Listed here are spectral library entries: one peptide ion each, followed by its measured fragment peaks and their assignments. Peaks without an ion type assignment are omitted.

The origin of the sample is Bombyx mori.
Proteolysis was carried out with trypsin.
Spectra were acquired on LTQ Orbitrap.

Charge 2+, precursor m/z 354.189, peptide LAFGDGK
86.096:9% [L/I immonium];157.133:17% [a2];185.128:9% [b2];204.133:4% [y2];262.127:2% [y5(2+)];332.194:1% [b3];376.180:6% [y4];504.242:5% [b5]
505.238:1% [y5-H2O];523.246:100% [y5];594.284:9% [y6]
Estimated probability: 95%

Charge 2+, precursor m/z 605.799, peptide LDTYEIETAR
347.202:27% [y3];476.245:51% [y4];482.738:100% [y8-H2O(2+)];589.327:70% [y5];622.264:14% [b5];718.372:66% [y6];735.349:16% [b6];881.428:23% [y7]
982.483:29% [y8]
Estimated probability: 99%

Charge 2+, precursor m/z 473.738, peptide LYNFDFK
249.160:34% [a2];277.154:7% [b2];294.182:20% [y2];391.198:4% [b3];556.278:10% [y4];636.263:2% [b5-NH3];653.294:21% [b5];670.321:100% [y5]
833.385:13% [y6]
Estimated probability: 90%